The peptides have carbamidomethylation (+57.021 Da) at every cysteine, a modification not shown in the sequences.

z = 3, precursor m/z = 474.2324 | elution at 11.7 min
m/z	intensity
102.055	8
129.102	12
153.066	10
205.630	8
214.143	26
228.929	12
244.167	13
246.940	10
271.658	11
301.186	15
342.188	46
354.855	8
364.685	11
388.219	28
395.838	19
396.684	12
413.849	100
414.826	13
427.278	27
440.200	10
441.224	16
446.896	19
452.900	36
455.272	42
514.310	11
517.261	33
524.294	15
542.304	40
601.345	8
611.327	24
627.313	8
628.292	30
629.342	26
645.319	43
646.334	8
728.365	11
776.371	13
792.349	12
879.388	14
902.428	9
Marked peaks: 102.06 [imm(E)] | 129.10 [y1-H2O] | 244.17 [y2] | 271.66 [b5(2+)] | 301.19 [y3] | 342.19 [b3] | 364.69 [y7-CH4SO(2+)] | 388.22 [y4] | 396.68 [y7(2+)] | 427.28 [a4] | 440.20 [y8(2+)] | 452.90 [precursor-CH4SO(3+)] | 455.27 [b4] | 514.31 [a5] | 517.26 [y5] | 524.29 [b5-H2O] | 542.30 [b5] | 601.35 [a6] | 611.33 [b6-H2O] | 627.31 [y6-H2O] | 628.29 [y6-NH3] | 629.34 [b6] | 645.32 [y6] | 776.37 [b7] | 792.35 [y7] | 879.39 [y8]
Ranking: {"RQGISSM(+15.99)QESGPK": "near certain, 99%"}
Mods: oxidation on M7; Molecular formula: C56H97N19O22S; Theoretical neutral mass: 1419.6776 Da; Precursor mass error: -1.6 ppm; Intensity explained: 67%; Backbone bonds with an ion: 9 of 12; Source protein: Transcription initiation factor IIE subunit beta (GTF2E2, P29084); Protein's organism: Homo sapiens; Observed mass: 1419.675 Da

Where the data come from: The sample is from Homo sapiens. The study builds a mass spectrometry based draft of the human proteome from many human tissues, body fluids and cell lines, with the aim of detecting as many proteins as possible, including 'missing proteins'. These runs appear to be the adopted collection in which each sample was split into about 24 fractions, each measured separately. Peptides were generated by digestion with trypsin. Fragmentation was done with HCD.